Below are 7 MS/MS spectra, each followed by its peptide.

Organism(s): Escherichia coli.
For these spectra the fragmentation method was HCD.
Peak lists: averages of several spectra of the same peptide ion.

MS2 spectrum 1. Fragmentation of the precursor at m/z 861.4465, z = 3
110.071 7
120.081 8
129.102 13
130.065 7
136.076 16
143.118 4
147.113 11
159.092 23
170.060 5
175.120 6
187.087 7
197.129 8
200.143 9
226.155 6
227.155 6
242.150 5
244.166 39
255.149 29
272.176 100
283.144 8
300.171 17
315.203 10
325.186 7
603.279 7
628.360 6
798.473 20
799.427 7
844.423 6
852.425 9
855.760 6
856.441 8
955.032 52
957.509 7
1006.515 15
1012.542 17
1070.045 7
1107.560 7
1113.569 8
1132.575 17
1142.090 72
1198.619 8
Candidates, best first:
#1 WIGSDDPTLINDERFAPAGVLAPK | 0.90
Bond coverage: 11 of 23 | Order not fixed by the main ion series: P7-L9, I10-D12, E13-L21
Ion assignments:
110.071 7 unknown
120.081 8 Imm-F
129.102 13 y1-H2O
130.065 7 unknown
136.076 16 unknown
143.118 4 unknown
147.113 11 y1
159.092 23 Imm-W
170.060 5 unknown
175.120 6 unknown
187.087 7 unknown
197.129 8 unknown
200.143 9 unknown
226.155 6 y2-H2O
227.155 6 unknown
242.150 5 unknown
244.166 39 y2
255.149 29 unknown
272.176 100 a2
283.144 8 unknown
300.171 17 b2
315.203 10 y3
325.186 7 internal PAGV
603.279 7 unknown
628.360 6 y12^2
798.473 20 unknown
799.427 7 y15^2
844.423 6 unknown
852.425 9 unknown
855.760 6 parent-NH3^3
856.441 8 unknown
955.032 52 y18^2
957.509 7 unknown
1006.515 15 unknown
1012.542 17 y19^2
1070.045 7 y20^2
1107.560 7 unknown
1113.569 8 y21^2
1132.575 17 unknown
1142.090 72 y22^2
1198.619 8 y23^2

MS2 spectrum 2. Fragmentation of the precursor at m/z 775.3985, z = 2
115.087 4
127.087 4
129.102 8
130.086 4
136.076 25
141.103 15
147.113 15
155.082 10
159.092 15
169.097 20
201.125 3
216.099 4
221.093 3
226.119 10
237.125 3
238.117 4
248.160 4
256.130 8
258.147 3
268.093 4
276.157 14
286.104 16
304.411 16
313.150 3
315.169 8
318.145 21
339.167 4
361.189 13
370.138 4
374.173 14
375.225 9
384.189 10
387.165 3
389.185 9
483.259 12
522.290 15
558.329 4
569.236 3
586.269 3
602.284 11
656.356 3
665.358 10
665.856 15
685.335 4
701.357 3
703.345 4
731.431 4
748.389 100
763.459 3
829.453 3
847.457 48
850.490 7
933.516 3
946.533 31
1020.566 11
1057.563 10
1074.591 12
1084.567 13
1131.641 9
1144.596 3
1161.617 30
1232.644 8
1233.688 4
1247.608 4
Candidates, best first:
#1 YGPASQVVPEFVEK | 0.99
Bond coverage: 11 of 13 | Order not fixed by the main ion series: Y1-G2, P9-E10
Ion assignments:
115.087 4 unknown
127.087 4 internal GP-CO
129.102 8 y1-H2O
130.086 4 y1-NH3
136.076 25 Imm-Y
141.103 15 internal PA-CO
147.113 15 y1
155.082 10 internal GP
159.092 15 unknown
169.097 20 internal PA
201.125 3 unknown
216.099 4 internal SQ
221.093 3 b2
226.119 10 internal GPA
237.125 3 unknown
238.117 4 internal PAS-H2O
248.160 4 unknown
256.130 8 internal PAS
258.147 3 y2-H2O
268.093 4 unknown
276.157 14 y2
286.104 16 unknown
304.411 16 unknown
313.150 3 internal GPAS
315.169 8 internal SQV
318.145 21 b3
339.167 4 unknown
361.189 13 a4
370.138 4 unknown
374.173 14 internal PEF
375.225 9 y3
384.189 10 internal PASQ
387.165 3 unknown
389.185 9 b4
483.259 12 internal PASQV
522.290 15 y4
558.329 4 unknown
569.236 3 unknown
586.269 3 b6-H2O
602.284 11 internal PEFVE
656.356 3 y12-H2O^2
665.358 10 y12^2
665.856 15 y12^2 iso1
685.335 4 b7-H2O
701.357 3 unknown
703.345 4 b7
731.431 4 unknown
748.389 100 y6
763.459 3 unknown
829.453 3 y7-H2O
847.457 48 y7
850.490 7 unknown
933.516 3 unknown
946.533 31 y8
1020.566 11 unknown
1057.563 10 y9-NH3
1074.591 12 y9
1084.567 13 unknown
1131.641 9 unknown
1144.596 3 y10-NH3
1161.617 30 y10
1232.644 8 y11
1233.688 4 unknown
1247.608 4 unknown

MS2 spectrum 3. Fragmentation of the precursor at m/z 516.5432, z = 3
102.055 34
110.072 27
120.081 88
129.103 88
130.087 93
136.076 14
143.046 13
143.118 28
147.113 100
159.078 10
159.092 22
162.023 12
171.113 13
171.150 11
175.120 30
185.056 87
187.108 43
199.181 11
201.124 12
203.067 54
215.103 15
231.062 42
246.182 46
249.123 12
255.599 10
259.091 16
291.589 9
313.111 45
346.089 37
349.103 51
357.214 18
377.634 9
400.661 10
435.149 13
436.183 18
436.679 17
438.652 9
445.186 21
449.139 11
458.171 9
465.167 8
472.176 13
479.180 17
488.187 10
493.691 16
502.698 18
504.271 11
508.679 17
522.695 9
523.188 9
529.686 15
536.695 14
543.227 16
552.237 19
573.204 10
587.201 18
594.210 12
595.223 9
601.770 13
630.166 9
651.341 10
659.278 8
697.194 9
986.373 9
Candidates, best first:
#1 DDDVVDAEFEEVK, carrying a potassium ion in place of a proton (+37.956 Da) at an undetermined site | 0.99
Ion assignments:
102.055 34 Imm-E
110.072 27 unknown
120.081 88 Imm-F
129.103 88 y1-H2O
130.087 93 y1-NH3
136.076 14 unknown
143.046 13 unknown
143.118 28 unknown
147.113 100 y1
159.078 10 unknown
159.092 22 unknown
162.023 12 unknown
171.113 13 unknown
171.150 11 unknown
175.120 30 unknown
185.056 87 unknown
187.108 43 internal DV-CO
199.181 11 unknown
201.124 12 unknown
203.067 54 a2
215.103 15 internal DV
231.062 42 b2
246.182 46 y2
249.123 12 unknown
255.599 10 unknown
259.091 16 internal EE
291.589 9 unknown
313.111 45 unknown
346.089 37 b3
349.103 51 unknown
357.214 18 y3-H2O
377.634 9 unknown
400.661 10 unknown
435.149 13 unknown
436.183 18 unknown
436.679 17 unknown
438.652 9 unknown
445.186 21 unknown
449.139 11 unknown
458.171 9 unknown
465.167 8 unknown
472.176 13 unknown
479.180 17 unknown
488.187 10 unknown
493.691 16 y8-H2O^2
502.698 18 y8^2
504.271 11 y4
508.679 17 unknown
522.695 9 unknown
523.188 9 unknown
529.686 15 unknown
536.695 14 unknown
543.227 16 y9-H2O^2
552.237 19 y9^2
573.204 10 unknown
587.201 18 unknown
594.210 12 unknown
595.223 9 unknown
601.770 13 y10^2
630.166 9 unknown
651.341 10 y5
659.278 8 y11^2
697.194 9 unknown
986.373 9 y8-H2O

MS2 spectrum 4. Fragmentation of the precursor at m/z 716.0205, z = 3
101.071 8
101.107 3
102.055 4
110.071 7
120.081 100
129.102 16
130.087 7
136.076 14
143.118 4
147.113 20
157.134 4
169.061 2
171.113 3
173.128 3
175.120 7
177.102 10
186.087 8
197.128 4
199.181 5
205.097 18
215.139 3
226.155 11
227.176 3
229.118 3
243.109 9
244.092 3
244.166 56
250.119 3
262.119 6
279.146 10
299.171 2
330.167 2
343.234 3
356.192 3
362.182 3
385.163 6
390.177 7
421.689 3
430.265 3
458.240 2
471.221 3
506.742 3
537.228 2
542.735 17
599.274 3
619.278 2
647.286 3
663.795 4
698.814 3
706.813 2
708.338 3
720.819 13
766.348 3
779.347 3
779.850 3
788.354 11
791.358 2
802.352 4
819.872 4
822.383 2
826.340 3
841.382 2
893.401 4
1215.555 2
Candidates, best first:
#1 FGGQILDTVDIENYISVPK plus a potassium ion in place of a proton (+37.956 Da), site not determined | 0.90
Ion assignments:
101.071 8 Imm-Q
101.107 3 Imm-K
102.055 4 Imm-E
110.071 7 unknown
120.081 100 Imm-F
129.102 16 y1-H2O
130.087 7 y1-NH3
136.076 14 Imm-Y
143.118 4 unknown
147.113 20 y1
157.134 4 unknown
169.061 2 unknown
171.113 3 unknown
173.128 3 unknown
175.120 7 unknown
177.102 10 a2
186.087 8 internal GQ
197.128 4 internal VP
199.181 5 internal IL-CO
205.097 18 b2
215.139 3 unknown
226.155 11 y2-H2O
227.176 3 internal IL
229.118 3 internal DI
243.109 9 internal GGQ
244.092 3 internal EN
244.166 56 y2
250.119 3 unknown
262.119 6 b3
279.146 10 unknown
299.171 2 internal GQI
330.167 2 unknown
343.234 3 y3
356.192 3 internal GGQI
362.182 3 a4
385.163 6 unknown
390.177 7 b4
421.689 3 unknown
430.265 3 y4
458.240 2 unknown
471.221 3 unknown
506.742 3 unknown
537.228 2 unknown
542.735 17 unknown
599.274 3 unknown
619.278 2 unknown
647.286 3 unknown
663.795 4 unknown
698.814 3 unknown
706.813 2 unknown
708.338 3 unknown
720.819 13 unknown
766.348 3 unknown
779.347 3 unknown
779.850 3 unknown
788.354 11 unknown
791.358 2 unknown
802.352 4 unknown
819.872 4 unknown
822.383 2 unknown
826.340 3 unknown
841.382 2 unknown
893.401 4 unknown
1215.555 2 unknown

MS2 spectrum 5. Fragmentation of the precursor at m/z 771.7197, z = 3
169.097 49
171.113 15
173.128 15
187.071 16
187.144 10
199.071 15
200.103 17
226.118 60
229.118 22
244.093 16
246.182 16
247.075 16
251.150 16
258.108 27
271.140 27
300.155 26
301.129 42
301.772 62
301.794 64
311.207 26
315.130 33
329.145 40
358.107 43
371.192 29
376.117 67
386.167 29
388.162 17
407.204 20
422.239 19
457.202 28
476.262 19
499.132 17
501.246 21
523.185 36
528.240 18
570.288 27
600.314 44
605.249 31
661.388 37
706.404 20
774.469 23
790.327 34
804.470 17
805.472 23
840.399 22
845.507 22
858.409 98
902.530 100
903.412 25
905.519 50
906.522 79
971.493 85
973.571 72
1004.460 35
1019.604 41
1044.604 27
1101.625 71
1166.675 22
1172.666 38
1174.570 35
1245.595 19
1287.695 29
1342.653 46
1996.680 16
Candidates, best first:
#1 YHSLVGSNIPAGLTINAHFNGM | 0.99
Bond coverage: 12 of 21 | Order not fixed by the main ion series: Y1-H2, G6-N8, G12-L13, N16-A17, H18-M22
Ion assignments:
169.097 49 unknown
171.113 15 unknown
173.128 15 unknown
187.071 16 unknown
187.144 10 unknown
199.071 15 unknown
200.103 17 unknown
226.118 60 internal PAG
229.118 22 unknown
244.093 16 unknown
246.182 16 unknown
247.075 16 unknown
251.150 16 unknown
258.108 27 unknown
271.140 27 unknown
300.155 26 unknown
301.129 42 b2
301.772 62 unknown
301.794 64 unknown
311.207 26 unknown
315.130 33 unknown
329.145 40 unknown
358.107 43 unknown
371.192 29 unknown
376.117 67 unknown
386.167 29 unknown
388.162 17 b3
407.204 20 unknown
422.239 19 unknown
457.202 28 unknown
476.262 19 unknown
499.132 17 unknown
501.246 21 b4
523.185 36 unknown
528.240 18 unknown
570.288 27 b11^2
600.314 44 b5
605.249 31 y5
661.388 37 unknown
706.404 20 unknown
774.469 23 unknown
790.327 34 y7
804.470 17 unknown
805.472 23 unknown
840.399 22 b8-H2O
845.507 22 unknown
858.409 98 b8
902.530 100 unknown
903.412 25 y8
905.519 50 unknown
906.522 79 unknown
971.493 85 b9
973.571 72 unknown
1004.460 35 y9
1019.604 41 unknown
1044.604 27 unknown
1101.625 71 unknown
1166.675 22 unknown
1172.666 38 unknown
1174.570 35 y11
1245.595 19 y12
1287.695 29 unknown
1342.653 46 y13
1996.680 16 unknown

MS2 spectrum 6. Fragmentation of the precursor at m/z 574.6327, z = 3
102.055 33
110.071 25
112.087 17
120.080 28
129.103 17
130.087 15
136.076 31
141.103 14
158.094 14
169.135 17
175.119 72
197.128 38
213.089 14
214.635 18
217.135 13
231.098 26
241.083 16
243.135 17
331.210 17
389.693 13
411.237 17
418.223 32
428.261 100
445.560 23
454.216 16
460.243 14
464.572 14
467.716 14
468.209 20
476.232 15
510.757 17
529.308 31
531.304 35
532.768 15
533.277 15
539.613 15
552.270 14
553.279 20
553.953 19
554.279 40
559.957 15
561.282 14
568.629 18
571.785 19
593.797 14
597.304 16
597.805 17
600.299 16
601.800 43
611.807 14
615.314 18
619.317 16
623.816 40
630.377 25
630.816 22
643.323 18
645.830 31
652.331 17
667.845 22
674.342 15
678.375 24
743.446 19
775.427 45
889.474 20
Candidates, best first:
#1 ELTPAAVTGTLTTPVGR + a potassium ion in place of a proton (+37.956 Da) (site open) | 0.90
Ion assignments:
102.055 33 unknown
110.071 25 unknown
112.087 17 Imm-R-NH3
120.080 28 unknown
129.103 17 unknown
130.087 15 unknown
136.076 31 unknown
141.103 14 unknown
158.094 14 y1-NH3
169.135 17 unknown
175.119 72 y1
197.128 38 unknown
213.089 14 unknown
214.635 18 y4^2
217.135 13 unknown
231.098 26 unknown
241.083 16 unknown
243.135 17 unknown
331.210 17 y3
389.693 13 unknown
411.237 17 y4-NH3
418.223 32 unknown
428.261 100 y4
445.560 23 unknown
454.216 16 unknown
460.243 14 unknown
464.572 14 unknown
467.716 14 unknown
468.209 20 unknown
476.232 15 unknown
510.757 17 unknown
529.308 31 y5
531.304 35 unknown
532.768 15 unknown
533.277 15 unknown
539.613 15 unknown
552.270 14 unknown
553.279 20 unknown
553.953 19 unknown
554.279 40 unknown
559.957 15 unknown
561.282 14 unknown
568.629 18 parent-H2O^3
571.785 19 unknown
593.797 14 unknown
597.304 16 unknown
597.805 17 unknown
600.299 16 unknown
601.800 43 unknown
611.807 14 unknown
615.314 18 unknown
619.317 16 unknown
623.816 40 unknown
630.377 25 unknown
630.816 22 unknown
643.323 18 unknown
645.830 31 unknown
652.331 17 unknown
667.845 22 unknown
674.342 15 unknown
678.375 24 unknown
743.446 19 y7
775.427 45 unknown
889.474 20 unknown

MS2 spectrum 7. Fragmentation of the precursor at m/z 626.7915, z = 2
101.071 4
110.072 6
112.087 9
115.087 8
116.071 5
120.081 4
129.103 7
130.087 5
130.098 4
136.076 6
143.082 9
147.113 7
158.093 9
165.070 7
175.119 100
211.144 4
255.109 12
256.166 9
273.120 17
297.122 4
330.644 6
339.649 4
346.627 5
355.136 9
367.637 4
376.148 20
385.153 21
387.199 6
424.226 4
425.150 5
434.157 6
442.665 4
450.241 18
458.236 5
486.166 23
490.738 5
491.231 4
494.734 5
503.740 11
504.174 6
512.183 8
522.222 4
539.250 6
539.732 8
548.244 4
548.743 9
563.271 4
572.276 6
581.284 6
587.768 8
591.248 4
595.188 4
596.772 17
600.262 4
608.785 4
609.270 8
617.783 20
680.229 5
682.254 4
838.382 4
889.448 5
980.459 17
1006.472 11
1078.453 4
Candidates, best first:
#1 AALIDC[+57.0215]LAPDR and a potassium ion in place of a proton (+37.956 Da), position not fixed by the fragments | 0.99
Ion assignments:
101.071 4 unknown
110.072 6 unknown
112.087 9 Imm-R-NH3
115.087 8 a2
116.071 5 unknown
120.081 4 unknown
129.103 7 unknown
130.087 5 unknown
130.098 4 unknown
136.076 6 unknown
143.082 9 b2
147.113 7 unknown
158.093 9 y1-NH3
165.070 7 unknown
175.119 100 y1
211.144 4 unknown
255.109 12 unknown
256.166 9 b3
273.120 17 y2-NH3
297.122 4 unknown
330.644 6 unknown
339.649 4 unknown
346.627 5 unknown
355.136 9 unknown
367.637 4 unknown
376.148 20 unknown
385.153 21 unknown
387.199 6 y3
424.226 4 unknown
425.150 5 unknown
434.157 6 y7-NH3^2
442.665 4 y7^2
450.241 18 unknown
458.236 5 y4
486.166 23 unknown
490.738 5 unknown
491.231 4 unknown
494.734 5 unknown
503.740 11 unknown
504.174 6 unknown
512.183 8 unknown
522.222 4 b5
539.250 6 unknown
539.732 8 unknown
548.244 4 unknown
548.743 9 unknown
563.271 4 unknown
572.276 6 unknown
581.284 6 unknown
587.768 8 unknown
591.248 4 unknown
595.188 4 unknown
596.772 17 unknown
600.262 4 unknown
608.785 4 unknown
609.270 8 unknown
617.783 20 parent-H2O^2
680.229 5 unknown
682.254 4 b6
838.382 4 unknown
889.448 5 unknown
980.459 17 unknown
1006.472 11 unknown
1078.453 4 b10